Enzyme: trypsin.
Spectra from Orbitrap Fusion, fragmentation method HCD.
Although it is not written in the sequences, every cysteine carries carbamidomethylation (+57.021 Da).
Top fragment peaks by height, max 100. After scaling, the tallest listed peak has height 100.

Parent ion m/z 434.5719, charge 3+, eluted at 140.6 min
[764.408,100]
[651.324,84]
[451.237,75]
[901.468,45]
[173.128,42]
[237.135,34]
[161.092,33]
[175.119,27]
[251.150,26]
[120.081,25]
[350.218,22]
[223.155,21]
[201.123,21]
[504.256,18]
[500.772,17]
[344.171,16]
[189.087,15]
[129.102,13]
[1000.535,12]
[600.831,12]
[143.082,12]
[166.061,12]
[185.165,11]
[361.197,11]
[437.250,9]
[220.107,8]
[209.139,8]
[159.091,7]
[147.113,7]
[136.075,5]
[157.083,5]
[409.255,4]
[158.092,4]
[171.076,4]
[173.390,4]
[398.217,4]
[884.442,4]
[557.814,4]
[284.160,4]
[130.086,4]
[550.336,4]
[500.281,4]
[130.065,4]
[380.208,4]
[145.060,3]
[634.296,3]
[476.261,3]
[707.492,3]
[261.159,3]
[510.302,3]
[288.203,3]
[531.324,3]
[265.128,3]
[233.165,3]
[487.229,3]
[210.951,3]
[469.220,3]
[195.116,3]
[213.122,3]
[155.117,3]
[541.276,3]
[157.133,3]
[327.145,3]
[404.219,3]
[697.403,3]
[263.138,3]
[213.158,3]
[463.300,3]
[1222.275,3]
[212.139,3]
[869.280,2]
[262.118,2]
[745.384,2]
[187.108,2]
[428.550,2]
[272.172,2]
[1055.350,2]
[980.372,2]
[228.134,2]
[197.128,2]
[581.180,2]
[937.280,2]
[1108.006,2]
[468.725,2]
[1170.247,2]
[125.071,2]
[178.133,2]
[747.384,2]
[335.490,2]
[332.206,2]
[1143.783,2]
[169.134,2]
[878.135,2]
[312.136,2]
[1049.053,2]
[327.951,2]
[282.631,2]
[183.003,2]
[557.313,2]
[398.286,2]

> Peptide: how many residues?
A total of 10 residues.

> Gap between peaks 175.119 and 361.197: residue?
The gap comes to 186.078. The residue that fits is tryptophan (W), residue mass 186.079.

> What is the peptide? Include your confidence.
TSIVHLFE(+14.02)WR
Certainty: 0.90

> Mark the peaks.
120.081 is immonium F, 158.092 is y(1)-NH3, 159.091 is immonium W, 161.092 is a(2), 171.076 is b(2)-H2O, 173.128 is SI-CO internal, 175.119 is y(1), 185.165 is IV-CO internal, 189.087 is b(2), 201.123 is SI internal, 209.139 is VH-CO internal, 213.158 is IV internal, 223.155 is HL-CO internal, 233.165 is LF-CO internal, 237.135 is VH internal, 251.150 is HL internal, 261.159 is LF internal, 284.160 is b(3)-H2O, 344.171 is y(2)-NH3, 350.218 is IVH internal, 361.197 is y(2), 398.217 is HLF internal, 404.219 is LFE(+14.02) internal, 437.250 is SIVH internal, 451.237 is y(6)²⁺, 463.300 is IVHL internal, 487.229 is y(3)-NH3, 500.772 is y(7)²⁺, 504.256 is y(3), 541.276 is HLFE(+14.02) internal, 557.313 is y(8)²⁺, 600.831 is y(9)²⁺, 634.296 is y(4)-NH3, 651.324 is y(4), 747.384 is y(5)-NH3, 764.408 is y(5), 884.442 is y(6)-NH3, 901.468 is y(6), 1000.535 is y(7)